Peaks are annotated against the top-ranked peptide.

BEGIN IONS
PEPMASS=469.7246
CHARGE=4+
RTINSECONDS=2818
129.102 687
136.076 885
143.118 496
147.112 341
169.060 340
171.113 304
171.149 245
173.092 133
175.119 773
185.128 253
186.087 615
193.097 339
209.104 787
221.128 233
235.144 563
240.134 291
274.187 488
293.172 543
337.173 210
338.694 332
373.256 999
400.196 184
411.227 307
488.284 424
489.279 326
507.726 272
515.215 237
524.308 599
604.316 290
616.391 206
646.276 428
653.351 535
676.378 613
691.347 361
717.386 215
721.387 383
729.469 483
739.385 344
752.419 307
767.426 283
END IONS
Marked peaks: 136.076 = immonium Y, 175.119 = y1, 235.144 = a2, 274.187 = y2, 293.172 = y5(2+), 373.256 = y3, 400.196 = b3, 411.227 = int PDVV, 488.284 = y4, 507.726 = b9(2+), 646.276 = b11(2+)
Proposed sequence: YVHGGEYHAYNPDVVR, fairly confident
Chemical formula: C85H118N24O25 | Theoretical neutral mass: 1874.8700 Da | Matched intensity: 35% | Backbone bonds with an ion: 7 of 15 | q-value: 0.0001 | Precursor neutral mass: 1874.869 Da

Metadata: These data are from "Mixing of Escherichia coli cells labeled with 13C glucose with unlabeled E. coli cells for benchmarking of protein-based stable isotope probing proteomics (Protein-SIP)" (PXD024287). The biological material was derived from Escherichia coli. Sample details: strain: K-12; material: cell pellet; medium: M9 minimal medium with glucose. The protein sample was treated with trypsin for digestion. Tandem mass spectra were obtained on Q Exactive Plus by means of HCD fragmentation.